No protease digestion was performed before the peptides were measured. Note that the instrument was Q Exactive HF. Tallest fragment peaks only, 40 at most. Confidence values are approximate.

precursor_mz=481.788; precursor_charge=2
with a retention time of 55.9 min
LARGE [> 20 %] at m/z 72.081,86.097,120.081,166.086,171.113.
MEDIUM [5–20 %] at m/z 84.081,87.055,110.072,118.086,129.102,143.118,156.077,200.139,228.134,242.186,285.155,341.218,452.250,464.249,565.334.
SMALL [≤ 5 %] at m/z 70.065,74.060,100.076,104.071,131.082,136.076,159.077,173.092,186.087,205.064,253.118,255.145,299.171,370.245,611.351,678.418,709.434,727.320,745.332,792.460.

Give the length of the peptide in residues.
Length: 9 residues.

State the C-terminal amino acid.
Phenylalanine, symbol F.

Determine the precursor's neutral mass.
By the relation M = (m/z − 1.00728) × 2, M is 961.561 Da.

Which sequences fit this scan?
VANLLKSAF (almost certain)

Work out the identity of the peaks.
166.086 is y1; 452.250 is y4; 565.334 is y5; 678.418 is y6; 792.460 is y7; 171.113 is b2; 285.155 is b3; 143.118 is a2; 131.082 is internal-SA-CO; 159.077 is internal-SA; 186.087 is internal-AN; 200.139 is internal-NL-CO; 228.134 is internal-NL; 242.186 is internal-LK; 299.171 is internal-ANL; 341.218 is internal-NLL; 72.081 is immonium V; 84.081 is immonium K-NH3; 86.097 is immonium L/I; 87.055 is immonium N; 120.081 is immonium F

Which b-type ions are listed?
b2 and b3.

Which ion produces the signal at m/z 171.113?
The signal at m/z 171.113 is annotated b2: the first 2 residues (VA), charge 1+.

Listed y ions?
y1, y4, y5, y6 and y7.